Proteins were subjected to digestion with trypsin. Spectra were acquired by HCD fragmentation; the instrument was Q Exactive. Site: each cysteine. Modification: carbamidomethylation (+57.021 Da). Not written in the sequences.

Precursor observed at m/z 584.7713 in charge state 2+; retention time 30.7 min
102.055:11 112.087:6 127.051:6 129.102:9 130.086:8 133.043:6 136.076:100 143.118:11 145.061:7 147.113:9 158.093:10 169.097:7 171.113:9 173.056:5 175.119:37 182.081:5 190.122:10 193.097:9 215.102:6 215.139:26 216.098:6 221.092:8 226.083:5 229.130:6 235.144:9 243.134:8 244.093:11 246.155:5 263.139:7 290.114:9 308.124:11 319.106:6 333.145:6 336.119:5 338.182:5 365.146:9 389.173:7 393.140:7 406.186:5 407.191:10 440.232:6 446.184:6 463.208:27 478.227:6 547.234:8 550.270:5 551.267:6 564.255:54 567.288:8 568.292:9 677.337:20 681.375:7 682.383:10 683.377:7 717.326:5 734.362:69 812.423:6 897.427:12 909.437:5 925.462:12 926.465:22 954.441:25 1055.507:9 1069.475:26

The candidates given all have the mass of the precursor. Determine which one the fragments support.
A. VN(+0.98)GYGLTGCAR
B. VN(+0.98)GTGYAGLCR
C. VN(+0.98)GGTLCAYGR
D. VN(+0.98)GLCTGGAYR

A

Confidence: almost certain
Annotated peaks:
imm(R-NH3)	112.09
imm(C(cam))	133.04
imm(Y)	136.08
GL-CO internal	143.12
N(+0.98)G-CO internal	145.06
y1-NH3	158.09
GL internal	171.11
N(+0.98)G internal	173.06
y1	175.12
GY-CO internal	193.10
b2	215.10
LT internal	215.14
GY internal	221.09
y2-NH3	229.13
y2	246.16
TGC internal	319.11
N(+0.98)GY internal	336.12
N(+0.98)GYG internal	393.14
y3	406.19
y4-NH3	446.18
y4	463.21
y5-NH3	547.23
y5	564.26
y6	677.34
y7-NH3	717.33
y7	734.36
y8	897.43
y9	954.44
y10	1069.48